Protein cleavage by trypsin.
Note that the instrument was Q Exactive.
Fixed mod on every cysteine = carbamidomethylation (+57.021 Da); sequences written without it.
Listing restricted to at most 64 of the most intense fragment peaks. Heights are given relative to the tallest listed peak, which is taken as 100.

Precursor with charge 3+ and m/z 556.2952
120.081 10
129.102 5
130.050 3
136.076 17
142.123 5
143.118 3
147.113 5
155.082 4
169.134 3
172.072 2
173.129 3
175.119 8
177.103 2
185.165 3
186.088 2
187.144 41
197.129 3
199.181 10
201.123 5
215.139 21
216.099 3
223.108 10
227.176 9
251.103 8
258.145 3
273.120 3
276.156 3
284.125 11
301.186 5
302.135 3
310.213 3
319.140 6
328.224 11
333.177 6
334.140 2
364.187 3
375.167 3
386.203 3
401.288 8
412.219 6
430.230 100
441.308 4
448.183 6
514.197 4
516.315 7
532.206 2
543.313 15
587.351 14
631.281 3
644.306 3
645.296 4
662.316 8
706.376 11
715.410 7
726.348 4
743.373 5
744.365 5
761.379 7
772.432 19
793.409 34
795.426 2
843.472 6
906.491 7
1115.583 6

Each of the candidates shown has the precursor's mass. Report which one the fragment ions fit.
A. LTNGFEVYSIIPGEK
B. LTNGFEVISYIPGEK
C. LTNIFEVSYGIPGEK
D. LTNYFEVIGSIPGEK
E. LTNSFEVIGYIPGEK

It's B: LTNGFEVISYIPGEK.

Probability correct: 0.99
Fragment matches: y4+ (430.230), a2+ (187.144), y7+ (793.409), b2+ (215.139), Y immonium (136.076), y5+ (543.313), internal PGE (284.125), y6+ (706.376), F immonium (120.081), internal SY-CO (223.108), b6+ (662.316), internal SY (251.103), y8+ (906.491), b7+ (761.379), internal NGFE (448.183), y4-H2O+ (412.219), y3+ (333.177), internal NGF (319.140), y1-H2O+ (129.102), internal IS (201.123), b7-H2O+ (743.373), a3+ (301.186), y1+ (147.113), internal PG (155.082), y2+ (276.156), y2-H2O+ (258.145), internal IS-CO (173.129), internal TN (216.099), b6-H2O+ (644.306), b2-H2O+ (197.129), internal ISY (364.187), internal TNG (273.120), b4+ (386.203), internal GFE (334.140), internal NG (172.072)
Probable second peptide in the scan: TILILGTNAGQADLIR [z=3] - y1+ (175.119), b3+ (328.224), y3+ (401.288), b4+ (441.308), y4+ (516.315), y5+ (587.351), y6+ (715.410), y7+ (772.432), y8+ (843.472), y11+ (1115.583)